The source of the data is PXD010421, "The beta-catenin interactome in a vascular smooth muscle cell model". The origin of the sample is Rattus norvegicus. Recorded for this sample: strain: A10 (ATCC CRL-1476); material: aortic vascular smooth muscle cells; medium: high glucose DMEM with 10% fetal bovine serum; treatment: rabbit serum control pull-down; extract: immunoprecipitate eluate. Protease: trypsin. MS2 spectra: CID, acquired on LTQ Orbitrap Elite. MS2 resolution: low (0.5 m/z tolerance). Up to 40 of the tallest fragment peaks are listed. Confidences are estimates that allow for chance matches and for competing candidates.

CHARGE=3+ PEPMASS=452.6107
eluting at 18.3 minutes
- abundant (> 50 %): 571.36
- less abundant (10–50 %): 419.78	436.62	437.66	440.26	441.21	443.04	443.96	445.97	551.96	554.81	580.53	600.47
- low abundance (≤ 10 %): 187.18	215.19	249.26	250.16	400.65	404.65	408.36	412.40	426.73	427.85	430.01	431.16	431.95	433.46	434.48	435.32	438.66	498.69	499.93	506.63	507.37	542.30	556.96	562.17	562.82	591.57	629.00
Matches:
- [Carbamidomethyl]-VPPNHVGKPLLK (25%)
Precursor neutral mass: 1354.810 Da
Fragment ions: 187.18 (y3++), 443.96 (b8++), 551.96 (y10++), 600.47 (y11++)